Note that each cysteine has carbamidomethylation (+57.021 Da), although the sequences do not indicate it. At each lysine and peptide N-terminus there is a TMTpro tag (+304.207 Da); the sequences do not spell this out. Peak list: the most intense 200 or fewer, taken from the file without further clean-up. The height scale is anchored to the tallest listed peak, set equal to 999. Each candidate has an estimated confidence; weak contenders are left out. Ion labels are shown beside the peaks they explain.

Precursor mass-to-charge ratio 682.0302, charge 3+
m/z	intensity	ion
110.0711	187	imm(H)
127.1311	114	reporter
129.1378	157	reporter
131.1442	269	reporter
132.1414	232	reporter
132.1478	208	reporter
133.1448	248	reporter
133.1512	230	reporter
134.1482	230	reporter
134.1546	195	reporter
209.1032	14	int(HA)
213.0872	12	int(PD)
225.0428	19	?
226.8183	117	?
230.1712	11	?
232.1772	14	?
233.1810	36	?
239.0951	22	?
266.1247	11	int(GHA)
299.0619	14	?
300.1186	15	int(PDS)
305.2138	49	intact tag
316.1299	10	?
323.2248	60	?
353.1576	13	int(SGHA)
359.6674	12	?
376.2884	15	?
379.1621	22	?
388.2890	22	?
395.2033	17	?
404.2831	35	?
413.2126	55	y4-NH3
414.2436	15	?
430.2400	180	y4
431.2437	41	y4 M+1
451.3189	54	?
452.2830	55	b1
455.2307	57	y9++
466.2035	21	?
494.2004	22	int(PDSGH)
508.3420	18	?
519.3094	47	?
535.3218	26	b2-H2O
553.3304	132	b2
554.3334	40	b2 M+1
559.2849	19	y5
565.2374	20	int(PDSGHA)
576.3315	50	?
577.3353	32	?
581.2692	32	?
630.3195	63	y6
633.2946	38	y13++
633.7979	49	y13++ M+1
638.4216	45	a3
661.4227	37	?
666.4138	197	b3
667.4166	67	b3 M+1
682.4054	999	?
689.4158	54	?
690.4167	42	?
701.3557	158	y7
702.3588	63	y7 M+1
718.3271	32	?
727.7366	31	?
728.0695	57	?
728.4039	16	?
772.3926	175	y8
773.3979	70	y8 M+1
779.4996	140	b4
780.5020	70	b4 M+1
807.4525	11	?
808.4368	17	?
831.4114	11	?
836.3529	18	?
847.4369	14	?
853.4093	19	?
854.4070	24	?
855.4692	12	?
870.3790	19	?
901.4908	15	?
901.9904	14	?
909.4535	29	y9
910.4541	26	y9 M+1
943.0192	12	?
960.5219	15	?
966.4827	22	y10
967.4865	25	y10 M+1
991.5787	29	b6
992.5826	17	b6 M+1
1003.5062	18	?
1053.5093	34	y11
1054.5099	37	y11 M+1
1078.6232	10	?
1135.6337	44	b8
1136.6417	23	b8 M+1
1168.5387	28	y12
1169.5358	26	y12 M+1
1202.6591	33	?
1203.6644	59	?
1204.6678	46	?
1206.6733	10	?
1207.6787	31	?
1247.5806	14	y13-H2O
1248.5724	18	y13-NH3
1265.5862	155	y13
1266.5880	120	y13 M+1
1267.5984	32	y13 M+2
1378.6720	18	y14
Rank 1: FTIIPDSGHAAAEPGTR
Confidence: 99%
Could also be: -
Modifications: only the fixed ones; Elemental formula: C84[13C]7H143N23[15N]2O28; Theoretical neutral mass: 2043.0710 Da; Intensity explained: 66%; Bonds covered: 13 of 16; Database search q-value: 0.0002; Order not fixed by the main ion series: P14-R17

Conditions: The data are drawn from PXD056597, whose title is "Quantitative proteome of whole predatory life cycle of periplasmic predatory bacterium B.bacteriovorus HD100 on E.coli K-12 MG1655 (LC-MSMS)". Source species: Bdellovibrio bacteriovorus HD100. Experimental condition: strain: HD100 and K-12 MG1655; material: cell pellet; genotype: wild type; medium: Ca/HEPES buffer. Digest: trypsin. Data acquired on Orbitrap Fusion Lumos.